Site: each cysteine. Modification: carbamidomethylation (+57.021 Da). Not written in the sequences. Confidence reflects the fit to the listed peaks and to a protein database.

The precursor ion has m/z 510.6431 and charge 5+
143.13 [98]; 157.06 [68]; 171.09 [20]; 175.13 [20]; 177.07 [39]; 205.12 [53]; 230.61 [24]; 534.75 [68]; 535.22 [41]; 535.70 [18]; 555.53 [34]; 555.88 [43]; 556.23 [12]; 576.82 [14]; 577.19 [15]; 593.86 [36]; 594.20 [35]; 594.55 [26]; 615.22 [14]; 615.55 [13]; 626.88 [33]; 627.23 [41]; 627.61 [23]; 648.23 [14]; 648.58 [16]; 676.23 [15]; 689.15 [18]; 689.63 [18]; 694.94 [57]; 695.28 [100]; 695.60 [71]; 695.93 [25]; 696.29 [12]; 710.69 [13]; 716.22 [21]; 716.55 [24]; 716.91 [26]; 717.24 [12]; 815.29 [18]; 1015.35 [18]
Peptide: GITMGFVDLM(ox)REDHVEQDRER (prob. 0.70); or GITM(ox)GFVDLMREDHVEQDRER (prob. 0.20)
Localization is not certain.
Measured neutral mass: 2548.179 Da
Peak annotations, taking the likeliest candidate:
- 143.13: a2
- 157.06: y1-H2O
- 171.09: b2
- 175.13: y1
- 230.61: y3 2+ or b5 2+
- 534.75: y8 2+
- 577.19: y13 3+
- 615.55: y14 3+
- 648.58: y15 3+ or y10-NH3 2+
- 716.55: y17 3+
- 815.29: y6-NH3

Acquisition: The sample was taken from Trichodesmium erythraeum IMS101. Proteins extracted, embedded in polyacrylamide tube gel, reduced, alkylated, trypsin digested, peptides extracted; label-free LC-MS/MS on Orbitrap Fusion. The sample: strain: IMS101. The protein sample was treated with trypsin for digestion. Acquisition instrument: Orbitrap Fusion. The fragment scans are low resolution (about ±0.5 m/z).